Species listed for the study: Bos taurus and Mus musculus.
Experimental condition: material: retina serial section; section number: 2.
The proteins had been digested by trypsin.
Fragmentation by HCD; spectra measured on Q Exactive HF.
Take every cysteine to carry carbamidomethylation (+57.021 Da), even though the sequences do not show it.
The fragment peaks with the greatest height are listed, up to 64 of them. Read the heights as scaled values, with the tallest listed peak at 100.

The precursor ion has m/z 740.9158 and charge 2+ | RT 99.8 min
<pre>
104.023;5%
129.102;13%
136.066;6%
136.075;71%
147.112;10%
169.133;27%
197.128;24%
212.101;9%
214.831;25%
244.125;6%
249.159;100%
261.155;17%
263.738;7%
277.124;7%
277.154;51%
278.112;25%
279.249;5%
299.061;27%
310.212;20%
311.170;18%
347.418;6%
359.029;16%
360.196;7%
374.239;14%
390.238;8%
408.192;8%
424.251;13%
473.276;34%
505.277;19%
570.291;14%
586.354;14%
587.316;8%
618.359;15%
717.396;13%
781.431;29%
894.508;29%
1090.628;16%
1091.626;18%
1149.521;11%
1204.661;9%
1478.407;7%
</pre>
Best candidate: IYNPVIYIMLNK (very strong, 99%)
PTMs: none
Theoretical neutral mass: 1479.8160 Da
Share of listed intensity explained: 83%
Bond coverage: 9 of 11
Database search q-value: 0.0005
Protein's organism: Mus musculus
Observed mass: 1479.817 Da
Termini: one end was not made by the enzyme
Peak labels:
ion	m/z
a2	249.159
Imm-Y	136.075
b2	277.154
internal-PVIY	473.276
y7	894.508
y6	781.431
internal-PV-CO	169.133
internal-YN	278.112
internal-PV	197.128
internal-PVI	310.212
y4	505.277
y9 M+1	1091.626
internal-NPV	311.170
y2	261.155
y9	1090.628
y5	618.359
internal-PVIYI	586.354
b5-NH3	570.291
y3	374.239
internal-NPVI	424.251
y1-H2O	129.102
internal-PVIYIM	717.396
y1	147.112
y10	1204.661
internal-NP	212.101
internal-IYI	390.238
internal-YIM	408.192
b5	587.316
y2-NH3	244.125